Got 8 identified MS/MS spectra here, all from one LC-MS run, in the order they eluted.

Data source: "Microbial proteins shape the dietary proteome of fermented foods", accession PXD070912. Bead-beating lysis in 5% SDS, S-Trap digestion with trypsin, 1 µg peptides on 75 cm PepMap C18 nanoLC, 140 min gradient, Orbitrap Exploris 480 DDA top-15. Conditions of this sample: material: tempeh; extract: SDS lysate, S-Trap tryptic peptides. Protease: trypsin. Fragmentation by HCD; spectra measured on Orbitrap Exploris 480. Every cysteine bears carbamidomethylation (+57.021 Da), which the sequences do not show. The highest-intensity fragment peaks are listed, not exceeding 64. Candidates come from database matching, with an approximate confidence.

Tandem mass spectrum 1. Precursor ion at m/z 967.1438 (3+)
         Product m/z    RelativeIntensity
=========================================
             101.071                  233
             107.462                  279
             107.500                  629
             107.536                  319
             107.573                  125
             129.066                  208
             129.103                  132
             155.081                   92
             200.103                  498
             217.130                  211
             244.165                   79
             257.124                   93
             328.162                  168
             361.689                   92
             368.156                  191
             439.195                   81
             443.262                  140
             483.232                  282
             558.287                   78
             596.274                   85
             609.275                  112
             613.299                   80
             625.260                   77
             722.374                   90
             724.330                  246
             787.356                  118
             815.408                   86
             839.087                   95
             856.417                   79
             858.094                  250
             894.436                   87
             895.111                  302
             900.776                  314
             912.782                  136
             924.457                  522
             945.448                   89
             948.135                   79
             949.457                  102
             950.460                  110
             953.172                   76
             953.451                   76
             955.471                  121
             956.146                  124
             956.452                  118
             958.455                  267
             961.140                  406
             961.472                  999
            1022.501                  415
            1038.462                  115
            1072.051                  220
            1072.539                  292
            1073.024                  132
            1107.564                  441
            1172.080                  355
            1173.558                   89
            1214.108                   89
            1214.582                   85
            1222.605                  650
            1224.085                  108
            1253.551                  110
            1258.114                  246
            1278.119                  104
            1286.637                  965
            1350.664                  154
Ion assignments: 722.374 = y(5), 361.689 = y(5)++, 483.232 = y(7)++, 609.275 = y(9)++, 787.356 = y(13)++, 894.436 = y(15)++, 958.455 = y(16)++, 1022.501 = y(17)++, 1072.051 = y(18)++, 1107.564 = y(19)++, 1172.080 = y(20)++, 1222.605 = y(21)++, 1258.114 = y(22)++, 1286.637 = y(23)++, 1350.664 = y(24)++, 900.776 = y(24)+++, 924.457 = y(25)+++, 948.135 = y(26)+++, 129.066 = b(2), 200.103 = b(3), 328.162 = b(4), 856.417 = b(10), 949.457 = y(16)-H2O++, 1278.119 = y(23)-NH3++, 368.156 = b(5)-NH3, 439.195 = b(6)-NH3, 101.071 = a(2), 961.140 = parent-H2O+++, 961.472 = parent-NH3+++, 257.124 = int(AQG)
Possible identities:
* GAAQGATEAVKQTLGLGEHDQDNRRNY (firm)
Elemental formula: C119H191N41O44
Calculated mass: 2898.3969 Da
Precursor neutral mass: 2898.410 Da

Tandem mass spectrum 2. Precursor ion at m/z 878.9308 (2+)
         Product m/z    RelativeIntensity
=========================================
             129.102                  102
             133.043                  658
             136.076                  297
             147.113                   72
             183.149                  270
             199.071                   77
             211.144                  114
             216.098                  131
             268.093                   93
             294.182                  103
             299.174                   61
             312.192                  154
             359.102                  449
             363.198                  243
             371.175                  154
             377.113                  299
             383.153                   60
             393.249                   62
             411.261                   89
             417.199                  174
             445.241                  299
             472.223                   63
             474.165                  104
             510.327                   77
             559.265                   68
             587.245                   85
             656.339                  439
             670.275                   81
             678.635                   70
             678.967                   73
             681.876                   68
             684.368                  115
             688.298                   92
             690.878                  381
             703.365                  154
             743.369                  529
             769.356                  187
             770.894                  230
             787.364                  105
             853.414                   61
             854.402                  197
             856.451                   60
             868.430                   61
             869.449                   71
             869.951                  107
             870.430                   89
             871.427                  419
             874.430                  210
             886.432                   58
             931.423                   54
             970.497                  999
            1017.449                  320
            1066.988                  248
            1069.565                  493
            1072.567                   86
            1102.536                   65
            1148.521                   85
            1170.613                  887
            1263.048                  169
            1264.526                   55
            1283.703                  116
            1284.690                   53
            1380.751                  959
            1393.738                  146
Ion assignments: 147.113 = y(1), 445.241 = y(4), 656.339 = y(6), 743.369 = y(7), 871.427 = y(8), 970.497 = y(9), 1069.565 = y(10), 1170.613 = y(11), 1283.703 = y(12), 1380.751 = y(13), 690.878 = y(13)++, 770.894 = y(14)++, 377.113 = b(3), 474.165 = b(4), 587.245 = b(5), 688.298 = b(6), 787.364 = b(7), 886.432 = b(8), 129.102 = y(1)-H2O, 853.414 = y(8)-H2O, 854.402 = y(8)-NH3, 681.876 = y(13)-H2O++, 199.071 = b(2)-H2O, 359.102 = b(3)-H2O, 769.356 = b(7)-H2O, 868.430 = b(8)-H2O, 183.149 = int(PI-CO), 211.144 = int(PI), 216.098 = int(QS), 294.182 = int(PIT-H2O), 312.192 = int(PIT), 371.175 = int(CPI), 411.261 = int(PITV), 472.223 = int(TCPI), 510.327 = int(PITVV), 133.043 = immonium C(cam)
Possible identities:
* DTCPITVVQSPNPNSK (firm)
Elemental formula: C73H121N21O27S
Calculated mass: 1755.8461 Da
Precursor neutral mass: 1755.847 Da

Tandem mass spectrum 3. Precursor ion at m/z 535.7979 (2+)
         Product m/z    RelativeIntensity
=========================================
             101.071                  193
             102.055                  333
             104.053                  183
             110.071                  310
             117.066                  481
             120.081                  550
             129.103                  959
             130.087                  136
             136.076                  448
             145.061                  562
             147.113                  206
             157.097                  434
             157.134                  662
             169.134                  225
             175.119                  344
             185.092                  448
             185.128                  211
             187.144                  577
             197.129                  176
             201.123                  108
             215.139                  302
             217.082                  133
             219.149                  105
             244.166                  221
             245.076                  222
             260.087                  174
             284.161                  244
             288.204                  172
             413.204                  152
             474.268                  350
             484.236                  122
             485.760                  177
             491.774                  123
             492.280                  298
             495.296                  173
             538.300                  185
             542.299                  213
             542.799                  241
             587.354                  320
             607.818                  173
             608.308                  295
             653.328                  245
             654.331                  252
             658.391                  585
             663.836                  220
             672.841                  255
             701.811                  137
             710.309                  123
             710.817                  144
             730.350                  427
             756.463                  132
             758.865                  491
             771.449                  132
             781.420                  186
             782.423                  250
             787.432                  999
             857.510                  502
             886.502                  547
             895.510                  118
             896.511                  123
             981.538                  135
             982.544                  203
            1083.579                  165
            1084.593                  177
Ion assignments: 175.119 = y(1), 288.204 = y(2), 474.268 = y(4), 587.354 = y(5), 658.391 = y(6), 787.432 = y(7), 886.502 = y(8), 492.280 = y(9)++, 185.092 = b(2), 284.161 = b(3), 413.204 = b(4), 484.236 = b(5), 157.097 = a(2), 102.055 = immonium E
Possible identities:
* SPVEALGEIR (firm)
Elemental formula: C46H79N13O16
Calculated mass: 1069.5768 Da
Precursor neutral mass: 1069.581 Da
Probable co-eluting peptide: SGDEMTSLKDYVTR, 3+, precursor 534.59. Ions: 145.061 = b(2), 260.087 = b(3), 538.300 = y(4), 653.328 = y(5), 781.420 = y(6), 981.538 = y(8)

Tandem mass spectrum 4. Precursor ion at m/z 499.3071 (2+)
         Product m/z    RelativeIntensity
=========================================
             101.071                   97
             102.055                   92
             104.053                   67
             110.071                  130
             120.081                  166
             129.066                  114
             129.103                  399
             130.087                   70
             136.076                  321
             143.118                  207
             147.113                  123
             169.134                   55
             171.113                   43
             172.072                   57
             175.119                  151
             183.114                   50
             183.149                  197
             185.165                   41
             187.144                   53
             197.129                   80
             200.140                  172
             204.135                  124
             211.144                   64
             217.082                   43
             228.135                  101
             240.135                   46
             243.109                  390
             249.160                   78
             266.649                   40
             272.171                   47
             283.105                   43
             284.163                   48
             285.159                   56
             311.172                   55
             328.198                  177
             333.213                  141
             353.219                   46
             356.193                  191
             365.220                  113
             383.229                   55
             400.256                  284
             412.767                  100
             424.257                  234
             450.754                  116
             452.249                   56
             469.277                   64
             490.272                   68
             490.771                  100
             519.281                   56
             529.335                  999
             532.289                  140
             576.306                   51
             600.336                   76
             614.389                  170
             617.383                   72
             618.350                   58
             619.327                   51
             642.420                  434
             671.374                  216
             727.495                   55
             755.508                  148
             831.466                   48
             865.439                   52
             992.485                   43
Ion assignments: 147.113 = y(1), 333.213 = y(3), 529.335 = y(5), 642.420 = y(6), 755.508 = y(7), 129.066 = b(2), 243.109 = b(3), 356.193 = b(4), 469.277 = b(5), 129.103 = y(1)-H2O, 130.087 = y(1)-NH3, 452.249 = b(5)-NH3, 101.071 = a(2), 328.198 = a(4), 284.163 = int(PVS), 383.229 = int(PVSV)
Possible identities:
* AGNLIPVSVK (firm)
Elemental formula: C45H80N12O13
Calculated mass: 996.5968 Da
Precursor neutral mass: 996.600 Da

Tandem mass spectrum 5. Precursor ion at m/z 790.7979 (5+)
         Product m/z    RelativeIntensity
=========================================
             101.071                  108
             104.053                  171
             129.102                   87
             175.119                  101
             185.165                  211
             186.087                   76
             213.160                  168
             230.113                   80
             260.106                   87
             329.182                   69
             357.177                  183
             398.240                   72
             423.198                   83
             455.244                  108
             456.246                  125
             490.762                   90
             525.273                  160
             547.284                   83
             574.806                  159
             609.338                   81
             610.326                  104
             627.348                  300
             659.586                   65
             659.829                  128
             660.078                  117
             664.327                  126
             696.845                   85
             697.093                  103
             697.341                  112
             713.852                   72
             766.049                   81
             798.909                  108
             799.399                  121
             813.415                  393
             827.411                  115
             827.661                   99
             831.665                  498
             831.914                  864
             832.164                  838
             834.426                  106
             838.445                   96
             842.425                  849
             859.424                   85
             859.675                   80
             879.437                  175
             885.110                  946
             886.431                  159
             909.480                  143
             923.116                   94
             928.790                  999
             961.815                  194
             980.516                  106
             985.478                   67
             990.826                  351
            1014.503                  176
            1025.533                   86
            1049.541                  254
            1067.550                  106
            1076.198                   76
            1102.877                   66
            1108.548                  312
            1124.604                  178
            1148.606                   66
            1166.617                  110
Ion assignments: 175.119 = y(1), 547.284 = y(5), 664.327 = y(12)++, 713.852 = y(13)++, 798.909 = y(15)++, 834.426 = y(16)++, 766.049 = y(21)+++, 813.415 = y(23)+++, 842.425 = y(24)+++, 885.110 = y(25)+++, 928.790 = y(26)+++, 961.815 = y(27)+++, 990.826 = y(28)+++, 1014.503 = y(29)+++, 1076.198 = y(32)+++, 1108.548 = y(33)+++, 213.160 = b(2), 398.240 = b(4), 627.348 = b(6), 838.445 = b(9), 909.480 = b(10), 980.516 = b(11), 1067.550 = b(12), 1166.617 = b(13), 423.198 = y(8)-NH3++, 609.338 = b(6)-H2O, 610.326 = b(6)-NH3, 1049.541 = b(12)-H2O, 1148.606 = b(13)-H2O, 185.165 = a(2), 186.087 = int(GQ), 230.113 = int(QT), 260.106 = int(MQ), 329.182 = int(AASV), 101.071 = immonium Q, 104.053 = immonium M
Possible identities:
* VLGQTQPGGAASVMQSAATRNEQAGLVGHRDVTDVTGDR (firm)
Elemental formula: C161H269N55O59S
Calculated mass: 3948.9460 Da
Precursor neutral mass: 3948.953 Da

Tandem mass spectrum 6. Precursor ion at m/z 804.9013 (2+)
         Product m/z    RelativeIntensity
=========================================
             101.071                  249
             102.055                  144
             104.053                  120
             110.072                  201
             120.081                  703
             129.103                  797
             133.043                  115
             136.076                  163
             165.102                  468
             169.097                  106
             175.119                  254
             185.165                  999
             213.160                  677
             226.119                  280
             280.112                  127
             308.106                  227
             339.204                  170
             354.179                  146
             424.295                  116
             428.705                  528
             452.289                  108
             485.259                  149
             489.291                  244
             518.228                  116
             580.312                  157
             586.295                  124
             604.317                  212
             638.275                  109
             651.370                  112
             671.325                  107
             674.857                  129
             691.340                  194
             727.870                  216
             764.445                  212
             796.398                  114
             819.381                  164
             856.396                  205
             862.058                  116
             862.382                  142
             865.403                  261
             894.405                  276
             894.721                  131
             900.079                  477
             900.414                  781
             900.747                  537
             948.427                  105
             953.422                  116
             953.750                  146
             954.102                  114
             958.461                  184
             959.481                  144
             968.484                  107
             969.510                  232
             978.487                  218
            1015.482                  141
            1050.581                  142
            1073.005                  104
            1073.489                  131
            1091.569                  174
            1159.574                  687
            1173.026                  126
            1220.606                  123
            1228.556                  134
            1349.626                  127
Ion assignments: 175.119 = y(1), 638.275 = y(5), 865.403 = y(7), 978.487 = y(8), 1091.569 = y(9), 1220.606 = y(10), 674.857 = y(11)++, 518.228 = b(4), 102.055 = immonium E, 104.053 = immonium M, 133.043 = immonium C(cam)
Possible identities:
* MEKELINLATMCR (good)
Elemental formula: C66H117N19O21S3
Calculated mass: 1607.7834 Da
Precursor neutral mass: 1607.788 Da

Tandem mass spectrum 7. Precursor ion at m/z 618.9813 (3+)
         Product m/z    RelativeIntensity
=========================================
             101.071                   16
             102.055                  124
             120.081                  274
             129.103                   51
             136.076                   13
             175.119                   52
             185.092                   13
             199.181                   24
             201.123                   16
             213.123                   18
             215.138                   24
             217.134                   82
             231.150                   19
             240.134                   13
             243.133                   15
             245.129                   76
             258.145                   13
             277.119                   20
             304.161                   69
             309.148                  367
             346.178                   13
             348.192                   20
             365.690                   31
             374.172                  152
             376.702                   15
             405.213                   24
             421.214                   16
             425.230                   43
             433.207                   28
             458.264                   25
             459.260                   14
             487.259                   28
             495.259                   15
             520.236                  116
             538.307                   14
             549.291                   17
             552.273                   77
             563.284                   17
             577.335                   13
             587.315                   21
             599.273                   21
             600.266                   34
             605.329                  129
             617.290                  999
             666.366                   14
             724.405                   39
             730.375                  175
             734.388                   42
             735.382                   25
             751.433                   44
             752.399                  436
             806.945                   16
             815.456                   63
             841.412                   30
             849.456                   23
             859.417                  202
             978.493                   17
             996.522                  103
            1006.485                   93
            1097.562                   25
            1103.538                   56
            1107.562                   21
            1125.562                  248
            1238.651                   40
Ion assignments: 175.119 = y(1), 304.161 = y(2), 433.207 = y(3), 520.236 = y(4), 617.290 = y(5), 309.148 = y(5)++, 730.375 = y(6), 365.690 = y(6)++, 859.417 = y(7), 1006.485 = y(8), 1103.538 = y(9), 552.273 = y(9)++, 258.145 = b(2), 458.264 = b(4), 605.329 = b(5), 752.399 = b(6), 376.702 = b(6)++, 849.456 = b(7), 425.230 = b(7)++, 996.522 = b(8), 1125.562 = b(9), 563.284 = b(9)++, 1238.651 = b(10), 599.273 = y(5)-H2O, 600.266 = y(5)-NH3, 841.412 = y(7)-H2O, 240.134 = b(2)-H2O, 587.315 = b(5)-H2O, 734.388 = b(6)-H2O, 1107.562 = b(9)-H2O, 577.335 = a(5), 724.405 = a(6), 1097.562 = a(9), 185.092 = int(PS), 201.123 = int(SL), 215.138 = int(EL-CO), 217.134 = int(FP-CO), 243.133 = int(EL), 245.129 = int(FP), 277.119 = int(FE), 348.192 = int(SLF), 374.172 = int(PFE), 487.259 = int(PFEL), 495.259 = int(SLFF), 102.055 = immonium E, 120.081 = immonium F
Possible identities:
* KESLFFPFELPSEER (firm)
Elemental formula: C87H127N19O26
Calculated mass: 1853.9200 Da
Precursor neutral mass: 1853.922 Da

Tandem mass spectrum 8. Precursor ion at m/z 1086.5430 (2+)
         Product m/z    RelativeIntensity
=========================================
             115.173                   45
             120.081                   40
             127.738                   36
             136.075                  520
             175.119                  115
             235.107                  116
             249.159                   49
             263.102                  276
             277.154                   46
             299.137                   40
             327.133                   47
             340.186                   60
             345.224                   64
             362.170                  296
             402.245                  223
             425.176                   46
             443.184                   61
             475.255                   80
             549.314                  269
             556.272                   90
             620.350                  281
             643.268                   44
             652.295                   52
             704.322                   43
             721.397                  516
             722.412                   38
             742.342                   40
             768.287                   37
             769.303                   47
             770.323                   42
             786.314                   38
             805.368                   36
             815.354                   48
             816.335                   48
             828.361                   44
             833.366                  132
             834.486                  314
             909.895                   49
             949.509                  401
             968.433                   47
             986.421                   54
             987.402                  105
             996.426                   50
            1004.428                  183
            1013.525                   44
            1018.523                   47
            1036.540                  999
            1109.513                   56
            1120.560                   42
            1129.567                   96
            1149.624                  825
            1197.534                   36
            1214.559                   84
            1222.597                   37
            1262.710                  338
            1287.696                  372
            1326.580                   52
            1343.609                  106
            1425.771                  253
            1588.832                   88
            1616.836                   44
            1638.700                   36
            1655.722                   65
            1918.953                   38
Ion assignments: 175.119 = y(1), 1287.696 = y(11), 1616.836 = y(14), 443.184 = b(4), 556.272 = b(5), 786.314 = b(7), 425.176 = b(4)-H2O, 769.303 = b(7)-NH3
Possible identities:
* [Acetyl]-ANTNLDDVPSLDLMTELLR (good)
Elemental formula: C92H154N24O34S
Calculated mass: 2171.0780 Da
Precursor neutral mass: 2171.071 Da